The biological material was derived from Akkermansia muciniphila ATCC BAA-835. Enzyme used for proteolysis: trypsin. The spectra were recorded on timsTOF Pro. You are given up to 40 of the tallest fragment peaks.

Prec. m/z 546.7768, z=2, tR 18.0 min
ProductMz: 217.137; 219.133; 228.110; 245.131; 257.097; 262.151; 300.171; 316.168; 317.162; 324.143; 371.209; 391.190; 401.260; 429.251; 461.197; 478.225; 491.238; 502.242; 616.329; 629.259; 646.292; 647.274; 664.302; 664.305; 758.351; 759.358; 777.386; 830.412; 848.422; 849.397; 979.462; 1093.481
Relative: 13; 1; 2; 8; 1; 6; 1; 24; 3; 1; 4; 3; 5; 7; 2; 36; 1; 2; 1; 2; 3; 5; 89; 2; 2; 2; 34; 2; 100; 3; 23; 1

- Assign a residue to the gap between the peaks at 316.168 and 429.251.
  The separation is 113.083, consistent with leucine or isoleucine (L/I) at residue mass 113.084.

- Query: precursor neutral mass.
  Using (m/z − 1.00728) × 2, the mass is 1091.539 Da.

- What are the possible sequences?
  IMALWSESR (very strong, 99%)

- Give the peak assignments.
  262.151 -> y2, 391.190 -> y3, 478.225 -> y4, 664.305 -> y5, 777.386 -> y6, 848.422 -> y7, 979.462 -> y8, 245.131 -> b2, 316.168 -> b3, 429.251 -> b4, 461.197 -> y4-17, 646.292 -> y5-18, 647.274 -> y5-17, 324.143 -> y5-17^2+, 830.412 -> y7-18, 217.137 -> a2, 401.260 -> a4, 300.171 -> internal LW, 371.209 -> internal ALW

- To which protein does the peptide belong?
  5-oxopent-3-ene-1,2,5-tricarboxylate decarboxylase (Amuc_0064, B2ULC0), residues 14 to 22.